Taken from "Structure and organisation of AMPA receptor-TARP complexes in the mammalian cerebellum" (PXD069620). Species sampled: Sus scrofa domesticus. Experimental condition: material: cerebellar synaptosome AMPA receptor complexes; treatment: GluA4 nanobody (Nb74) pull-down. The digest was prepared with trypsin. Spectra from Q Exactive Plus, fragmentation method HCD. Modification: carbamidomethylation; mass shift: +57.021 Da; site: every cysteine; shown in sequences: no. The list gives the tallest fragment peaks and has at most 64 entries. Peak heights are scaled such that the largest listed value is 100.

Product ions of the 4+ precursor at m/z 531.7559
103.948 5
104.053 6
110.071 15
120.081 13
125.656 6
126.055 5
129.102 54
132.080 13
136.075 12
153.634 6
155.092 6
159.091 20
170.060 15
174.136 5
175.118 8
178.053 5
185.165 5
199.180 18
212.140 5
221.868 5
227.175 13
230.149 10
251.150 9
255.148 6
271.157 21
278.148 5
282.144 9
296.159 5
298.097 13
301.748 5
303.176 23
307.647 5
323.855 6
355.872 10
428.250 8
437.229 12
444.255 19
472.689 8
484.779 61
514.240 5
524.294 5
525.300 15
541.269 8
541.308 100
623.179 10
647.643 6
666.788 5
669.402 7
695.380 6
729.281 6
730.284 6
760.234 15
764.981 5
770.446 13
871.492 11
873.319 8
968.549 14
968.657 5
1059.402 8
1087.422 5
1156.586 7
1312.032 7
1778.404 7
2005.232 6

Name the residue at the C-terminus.
R, arginine.

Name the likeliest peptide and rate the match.
WLHCMTDDPPTTKPPTAR
Reliability: high, 99%

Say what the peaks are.
104.053 = Imm-M, 110.071 = Imm-H, 159.091 = Imm-W, 175.118 = y1, 212.140 = int TK-18, 230.149 = int TK, 251.150 = int LH, 271.157 = y5^2, 278.148 = int PPT-18, 296.159 = int PPT, 298.097 = int HC, 355.872 = y10^3, 428.250 = int PTTK, 437.229 = b3, 444.255 = y4, 472.689 = b7^2, 484.779 = y9^2, 524.294 = y10-18^2, 525.300 = int PPTTK, 541.308 = y5, 669.402 = y6, 770.446 = y7, 871.492 = y8, 968.549 = y9, 1059.402 = b8